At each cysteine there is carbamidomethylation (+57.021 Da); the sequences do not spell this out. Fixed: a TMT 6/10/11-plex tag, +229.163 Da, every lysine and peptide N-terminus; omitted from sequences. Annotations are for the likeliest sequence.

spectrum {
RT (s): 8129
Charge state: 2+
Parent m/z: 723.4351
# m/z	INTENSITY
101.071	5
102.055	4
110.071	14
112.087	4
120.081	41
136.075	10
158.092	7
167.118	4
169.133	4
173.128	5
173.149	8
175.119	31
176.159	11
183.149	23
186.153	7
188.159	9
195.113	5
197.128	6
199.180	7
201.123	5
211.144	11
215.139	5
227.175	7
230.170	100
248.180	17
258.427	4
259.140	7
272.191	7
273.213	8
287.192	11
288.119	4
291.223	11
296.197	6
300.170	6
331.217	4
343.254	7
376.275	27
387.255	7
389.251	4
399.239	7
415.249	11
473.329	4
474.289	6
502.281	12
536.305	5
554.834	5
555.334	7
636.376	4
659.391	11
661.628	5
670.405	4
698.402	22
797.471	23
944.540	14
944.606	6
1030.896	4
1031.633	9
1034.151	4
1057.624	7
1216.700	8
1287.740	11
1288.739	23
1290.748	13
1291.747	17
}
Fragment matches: 175.119 = y1 | 389.251 = y3 | 1031.633 = y9 | 287.192 = b1 | 415.249 = b2 | 502.281 = b3 | 698.402 = b5 | 797.471 = b6 | 944.540 = b7 | 1057.624 = b8 | 158.092 = y1-17 | 259.140 = y2-17 | 387.255 = a2 | 474.289 = a3 | 670.405 = a5 | 296.197 = internal-PVV | 101.071 = imm Q | 112.087 = imm R-17 | 120.081 = imm F | 230.170 = intact tag
Assignment: GQSPVVFILTR (0.99)
PTMs: only the fixed ones
Theoretical neutral mass: 1444.8605 Da
Mass error: -3.3 ppm
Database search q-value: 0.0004

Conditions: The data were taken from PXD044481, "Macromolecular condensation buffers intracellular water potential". In terms of species, the sample is from Mus musculus. Proteolytic enzyme: trypsin. Acquisition: HCD on Q Exactive.